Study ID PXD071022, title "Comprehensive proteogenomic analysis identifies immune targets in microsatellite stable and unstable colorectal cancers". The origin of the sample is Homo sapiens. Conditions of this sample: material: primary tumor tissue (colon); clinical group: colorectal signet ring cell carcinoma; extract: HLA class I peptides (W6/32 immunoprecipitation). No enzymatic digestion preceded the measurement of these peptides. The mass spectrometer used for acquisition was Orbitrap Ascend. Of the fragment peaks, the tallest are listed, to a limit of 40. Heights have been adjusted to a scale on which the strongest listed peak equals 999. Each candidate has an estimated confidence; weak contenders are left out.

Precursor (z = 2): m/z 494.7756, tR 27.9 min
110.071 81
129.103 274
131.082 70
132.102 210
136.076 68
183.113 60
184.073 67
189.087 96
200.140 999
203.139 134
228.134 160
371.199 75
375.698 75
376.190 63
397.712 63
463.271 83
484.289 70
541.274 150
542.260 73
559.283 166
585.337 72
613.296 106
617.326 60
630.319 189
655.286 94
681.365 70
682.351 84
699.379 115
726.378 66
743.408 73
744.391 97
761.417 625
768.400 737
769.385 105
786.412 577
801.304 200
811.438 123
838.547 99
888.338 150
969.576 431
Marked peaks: y1 +L = 132.102 | y2 +A = 203.139 | y7 = 761.417 | b2 +NI = 228.134 | b4 +KQ = 484.289 | b5 +T = 585.337 | b6 +N = 699.379 | b7 +S = 786.412 | y7-H2O = 743.408 | y7-NH3 = 744.391 | b6-H2O = 681.365 | b6-NH3 = 682.351 | b7-H2O = 768.400 | b7-NH3 = 769.385 | a2 = 200.140
Best candidate: NIKQTNSAL
Probability correct: 99%
Modifications: none; Molecular formula: C41H73N13O15; Share of listed intensity explained: 58%; Protein: REST corepressor 1 (RCOR1, Q9UKL0); Residues: 354-362; Protein's organism: Homo sapiens; Order taken from the database: N1-I2, K3-Q4